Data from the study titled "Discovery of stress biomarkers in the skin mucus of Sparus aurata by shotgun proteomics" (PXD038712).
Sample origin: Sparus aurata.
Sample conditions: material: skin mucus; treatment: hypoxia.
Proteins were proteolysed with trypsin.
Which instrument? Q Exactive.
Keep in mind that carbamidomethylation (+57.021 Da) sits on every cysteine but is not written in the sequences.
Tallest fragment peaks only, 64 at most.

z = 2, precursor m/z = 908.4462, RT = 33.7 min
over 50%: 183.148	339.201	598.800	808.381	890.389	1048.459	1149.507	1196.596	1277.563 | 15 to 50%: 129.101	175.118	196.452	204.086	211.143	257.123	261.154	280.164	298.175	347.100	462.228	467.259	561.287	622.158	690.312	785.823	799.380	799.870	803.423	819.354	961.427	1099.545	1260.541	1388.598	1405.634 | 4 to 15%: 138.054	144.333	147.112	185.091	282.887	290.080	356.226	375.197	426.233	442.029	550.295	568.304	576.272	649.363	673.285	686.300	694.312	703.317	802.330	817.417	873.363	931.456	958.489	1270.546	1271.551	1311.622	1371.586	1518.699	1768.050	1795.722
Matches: {"LSPLQQTSAAENNSNNK": "99%"}
Mods: none
Chemical formula: C73H122N24O30
Calculated monoisotopic mass: 1814.8759 Da
Share of listed intensity explained: 69%
Cleavages seen: 15 of 16
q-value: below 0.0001
Source protein: Delta(14)-sterol reductase LBR (LBR, A0A671X981)
Residues: 126-142
Protein's organism: Sparus aurata
Order taken from the database: L1-S2
Annotation: y15++ (808.38), y11+ (1149.51), internal-PLQ (339.20), y12+ (1277.56), y8+ (890.39), internal-PL-CO (183.15), y10+ (1048.46), internal-PL (211.14), y7+ (819.35), y6+ (690.31), y12-NH3+ (1260.54), y15-NH3++ (799.87), y13+ (1405.63), y9+ (961.43), b3-H2O+ (280.16), internal-PLQQ (467.26), y15-H2O++ (799.38), y4+ (462.23), y1-H2O+ (129.10), y13-NH3+ (1388.60), y2+ (261.15), b3+ (298.18), internal-QQ (257.12), y13-H2O++ (694.31), y1+ (147.11), y3+ (375.20), internal-SP (185.09), internal-PLQQT (568.30), y14+ (1518.70), internal-SPLQ (426.23), y5+ (576.27), y13++ (703.32), y8-NH3+ (873.36), b6-H2O+ (649.36), y7-NH3+ (802.33), y6-NH3+ (673.29)
Probable second peptide in the scan: CEGCDPPANGENAISAR (2+, m/z 909.38): y1+ (175.12), b2+ (290.08), b3+ (347.10), b5+ (622.16), y8+ (817.42), y9+ (931.46), y11+ (1099.55), y12+ (1196.60), y13+ (1311.62)